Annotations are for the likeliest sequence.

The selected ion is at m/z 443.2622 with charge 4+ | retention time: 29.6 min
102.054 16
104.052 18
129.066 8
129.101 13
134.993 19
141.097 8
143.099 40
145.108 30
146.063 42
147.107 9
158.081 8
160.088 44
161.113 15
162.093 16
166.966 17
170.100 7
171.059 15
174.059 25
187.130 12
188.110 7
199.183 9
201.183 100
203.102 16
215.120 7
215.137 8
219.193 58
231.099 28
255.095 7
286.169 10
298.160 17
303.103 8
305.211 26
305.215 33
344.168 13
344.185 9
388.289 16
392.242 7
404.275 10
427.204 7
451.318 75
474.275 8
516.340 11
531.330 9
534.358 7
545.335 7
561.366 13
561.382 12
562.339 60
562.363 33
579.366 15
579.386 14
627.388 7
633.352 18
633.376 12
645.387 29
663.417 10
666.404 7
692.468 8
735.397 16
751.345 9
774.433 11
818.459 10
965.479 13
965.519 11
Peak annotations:
y1 451.318
y2 579.386
y3 692.468
b1 174.059
b2 303.103
b3 735.397
b5 965.479
y2-H2O 561.366
a1 146.063
imm. E 102.054
imm. M 104.052
whole tag 305.215
Plausible peptides:
* [+42.0106]-MEK[+304.2054]TELIQK[+304.2054] - confident, 99%
Mods: acetylation on the N-terminus, an iTRAQ 8-plex tag on K3 and an iTRAQ 8-plex tag on K9
Matched intensity: 24%
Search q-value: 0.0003
Stretches of unproven order: T4-E5

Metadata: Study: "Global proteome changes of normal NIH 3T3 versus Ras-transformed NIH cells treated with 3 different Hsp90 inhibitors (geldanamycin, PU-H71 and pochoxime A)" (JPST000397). Taxon: Mus musculus. Cell pellets after 24 h inhibitor or DMSO treatment; tryptic digestion, iTRAQ 8-plex labelling, peptide fractionation, LC-MS/MS on TripleTOF 5600, quantification with ProteinPilot. Experimental condition: material: cultured fibroblast cells; time: 24 h treatment; medium: DMEM with 10% fetal bovine serum; mixed in run: normal NIH-3T3 and Ras-transformed NIH-3T3 cells treated with vehicle (DMSO), geldanamycin, PU-H71 or pochoxime A. The sample was digested using trypsin. Spectra were acquired on TripleTOF 5600.